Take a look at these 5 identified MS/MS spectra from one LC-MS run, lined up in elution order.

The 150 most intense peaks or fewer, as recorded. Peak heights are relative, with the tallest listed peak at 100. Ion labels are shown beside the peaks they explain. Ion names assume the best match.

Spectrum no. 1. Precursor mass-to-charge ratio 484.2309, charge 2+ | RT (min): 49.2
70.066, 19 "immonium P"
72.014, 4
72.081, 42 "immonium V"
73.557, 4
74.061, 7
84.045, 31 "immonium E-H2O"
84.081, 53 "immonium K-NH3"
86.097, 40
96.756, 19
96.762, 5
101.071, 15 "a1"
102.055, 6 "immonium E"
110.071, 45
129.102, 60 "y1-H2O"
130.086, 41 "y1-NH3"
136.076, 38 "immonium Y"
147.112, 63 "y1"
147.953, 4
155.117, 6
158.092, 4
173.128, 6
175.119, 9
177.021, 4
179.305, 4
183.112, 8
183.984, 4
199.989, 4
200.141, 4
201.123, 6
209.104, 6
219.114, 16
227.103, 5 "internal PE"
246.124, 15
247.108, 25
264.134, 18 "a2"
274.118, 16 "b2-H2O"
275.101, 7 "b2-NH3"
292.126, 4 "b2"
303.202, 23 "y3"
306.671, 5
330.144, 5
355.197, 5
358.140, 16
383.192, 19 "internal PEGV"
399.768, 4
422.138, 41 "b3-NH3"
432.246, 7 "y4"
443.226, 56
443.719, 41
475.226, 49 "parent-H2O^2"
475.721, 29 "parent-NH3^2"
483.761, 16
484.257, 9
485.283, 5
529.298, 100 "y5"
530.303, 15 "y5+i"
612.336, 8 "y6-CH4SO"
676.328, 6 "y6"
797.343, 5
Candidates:
#1 QYM[Oxidation]PEGVK 0.99
Cleavages seen: 5 of 7; Residues the ladder does not order: Q1-Y2, G6-V7

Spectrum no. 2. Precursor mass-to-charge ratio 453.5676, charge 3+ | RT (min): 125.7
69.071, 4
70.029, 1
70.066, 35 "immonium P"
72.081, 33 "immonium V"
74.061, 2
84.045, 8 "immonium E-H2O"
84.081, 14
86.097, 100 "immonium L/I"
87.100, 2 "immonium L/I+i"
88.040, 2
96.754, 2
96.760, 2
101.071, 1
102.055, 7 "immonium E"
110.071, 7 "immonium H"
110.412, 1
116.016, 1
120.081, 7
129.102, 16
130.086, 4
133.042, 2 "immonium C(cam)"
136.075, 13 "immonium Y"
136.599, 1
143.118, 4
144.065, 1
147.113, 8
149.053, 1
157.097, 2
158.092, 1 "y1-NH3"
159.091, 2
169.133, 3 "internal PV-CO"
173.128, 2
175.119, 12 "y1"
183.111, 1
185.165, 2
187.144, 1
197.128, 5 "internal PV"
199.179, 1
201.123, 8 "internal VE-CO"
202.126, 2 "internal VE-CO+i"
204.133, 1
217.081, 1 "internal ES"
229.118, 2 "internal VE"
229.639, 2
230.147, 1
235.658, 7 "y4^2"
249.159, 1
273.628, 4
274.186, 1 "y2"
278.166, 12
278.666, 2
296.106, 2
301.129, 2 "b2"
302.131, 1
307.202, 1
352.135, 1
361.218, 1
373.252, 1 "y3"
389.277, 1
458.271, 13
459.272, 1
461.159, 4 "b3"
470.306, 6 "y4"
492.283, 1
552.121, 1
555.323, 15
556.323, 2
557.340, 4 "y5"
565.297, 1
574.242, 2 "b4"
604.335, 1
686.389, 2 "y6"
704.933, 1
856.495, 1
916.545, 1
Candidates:
#1 HYC[Carbamidomethyl]IVESPVVR 0.99
Cleavages seen: 9 of 10; Residues the ladder does not order: H1-Y2

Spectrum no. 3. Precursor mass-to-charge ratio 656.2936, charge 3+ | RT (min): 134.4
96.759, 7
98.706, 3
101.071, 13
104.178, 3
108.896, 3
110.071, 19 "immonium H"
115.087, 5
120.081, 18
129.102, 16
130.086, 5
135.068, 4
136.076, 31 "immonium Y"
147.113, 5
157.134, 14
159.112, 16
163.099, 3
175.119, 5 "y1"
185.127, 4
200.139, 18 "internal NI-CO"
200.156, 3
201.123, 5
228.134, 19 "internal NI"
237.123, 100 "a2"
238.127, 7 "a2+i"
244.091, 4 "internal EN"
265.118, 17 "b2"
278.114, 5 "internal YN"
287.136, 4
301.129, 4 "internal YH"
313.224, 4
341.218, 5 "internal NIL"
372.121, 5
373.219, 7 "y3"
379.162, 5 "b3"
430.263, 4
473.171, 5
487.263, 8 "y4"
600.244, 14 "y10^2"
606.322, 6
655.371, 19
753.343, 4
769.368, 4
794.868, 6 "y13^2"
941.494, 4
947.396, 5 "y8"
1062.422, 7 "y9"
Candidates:
#1 TYNILYHDDSEENPTR 0.90
Cleavages seen: 8 of 15; Residues the ladder does not order: T1-Y2, I4-Y6, D9-E12, P14-T15

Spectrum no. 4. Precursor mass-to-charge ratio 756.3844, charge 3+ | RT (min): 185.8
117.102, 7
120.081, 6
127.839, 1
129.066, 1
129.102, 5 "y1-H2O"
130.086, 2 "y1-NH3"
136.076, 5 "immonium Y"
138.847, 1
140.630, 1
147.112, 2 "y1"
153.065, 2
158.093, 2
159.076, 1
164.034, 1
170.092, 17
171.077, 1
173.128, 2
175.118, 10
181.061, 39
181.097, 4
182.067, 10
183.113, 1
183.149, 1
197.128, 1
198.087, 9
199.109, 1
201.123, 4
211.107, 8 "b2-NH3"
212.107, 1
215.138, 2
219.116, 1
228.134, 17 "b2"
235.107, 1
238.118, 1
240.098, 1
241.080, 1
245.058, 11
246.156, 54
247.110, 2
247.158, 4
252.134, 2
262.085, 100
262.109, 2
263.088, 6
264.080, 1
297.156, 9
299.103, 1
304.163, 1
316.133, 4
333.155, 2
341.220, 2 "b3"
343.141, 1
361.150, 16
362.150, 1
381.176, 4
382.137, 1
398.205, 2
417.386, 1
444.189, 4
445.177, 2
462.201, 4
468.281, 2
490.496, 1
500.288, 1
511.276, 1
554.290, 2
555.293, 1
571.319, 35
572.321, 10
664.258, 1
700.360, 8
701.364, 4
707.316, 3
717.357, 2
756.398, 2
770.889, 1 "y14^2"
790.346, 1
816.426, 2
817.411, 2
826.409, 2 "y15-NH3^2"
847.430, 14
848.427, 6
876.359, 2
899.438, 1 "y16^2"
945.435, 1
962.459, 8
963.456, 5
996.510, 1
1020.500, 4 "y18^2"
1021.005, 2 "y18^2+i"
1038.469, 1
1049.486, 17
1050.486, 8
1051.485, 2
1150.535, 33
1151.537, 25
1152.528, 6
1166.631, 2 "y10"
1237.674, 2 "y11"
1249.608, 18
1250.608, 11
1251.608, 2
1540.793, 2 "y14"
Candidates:
#1 VQLEEQSSEASVDKVTNYIK 0.90
Cleavages seen: 7 of 19; Residues the ladder does not order: V1-Q2, E5-Q6, S7-E9, S11-I19
Likely co-fragmented peptide: NM[Oxidation]VTSDFEPLDAR/2 at m/z 755.85, with y1 (175.118), y2 (246.156), b2 (262.085), b3 (361.150), b4 (462.201), y5 (571.319), b6 (664.258), y6 (700.360), y7 (847.430), y8 (962.459), y9 (1049.486), y10 (1150.535), y11 (1249.608)

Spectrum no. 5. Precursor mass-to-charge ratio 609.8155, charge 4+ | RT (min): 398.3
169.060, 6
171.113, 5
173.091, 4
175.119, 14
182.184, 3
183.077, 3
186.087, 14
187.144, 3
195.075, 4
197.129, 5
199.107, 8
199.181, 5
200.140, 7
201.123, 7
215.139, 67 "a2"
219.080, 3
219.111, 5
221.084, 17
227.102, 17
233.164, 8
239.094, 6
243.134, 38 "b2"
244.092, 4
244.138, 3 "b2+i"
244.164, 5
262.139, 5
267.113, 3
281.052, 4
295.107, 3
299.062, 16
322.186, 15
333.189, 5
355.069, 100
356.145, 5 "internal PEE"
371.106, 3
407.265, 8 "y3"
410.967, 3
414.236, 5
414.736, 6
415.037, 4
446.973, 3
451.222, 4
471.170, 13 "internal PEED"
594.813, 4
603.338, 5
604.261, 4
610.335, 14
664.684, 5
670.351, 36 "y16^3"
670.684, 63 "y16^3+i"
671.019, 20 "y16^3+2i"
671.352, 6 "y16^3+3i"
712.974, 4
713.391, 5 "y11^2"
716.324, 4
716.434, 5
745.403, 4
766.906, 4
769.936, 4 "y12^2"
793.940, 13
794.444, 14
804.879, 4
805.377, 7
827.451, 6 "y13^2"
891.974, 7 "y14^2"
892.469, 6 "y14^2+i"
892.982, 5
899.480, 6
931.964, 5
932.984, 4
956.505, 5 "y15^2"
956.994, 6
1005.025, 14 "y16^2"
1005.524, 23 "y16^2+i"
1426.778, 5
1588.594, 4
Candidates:
#1 LEANPEEDLFKEFVRPDFLK 0.90
Cleavages seen: 8 of 19; Residues the ladder does not order: L1-E2, A3-N4, F10-D17, F18-K20

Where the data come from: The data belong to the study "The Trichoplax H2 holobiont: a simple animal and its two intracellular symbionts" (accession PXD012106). The sample was obtained from Trichoplax sp. H2. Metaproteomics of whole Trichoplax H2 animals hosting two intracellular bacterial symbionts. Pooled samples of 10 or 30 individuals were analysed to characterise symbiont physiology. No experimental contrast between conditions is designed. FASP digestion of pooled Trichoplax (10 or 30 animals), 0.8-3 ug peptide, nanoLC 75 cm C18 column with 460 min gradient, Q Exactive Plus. Recorded for this sample: material: whole animals. Digestion enzyme: trypsin. Ion dissociation was performed by HCD.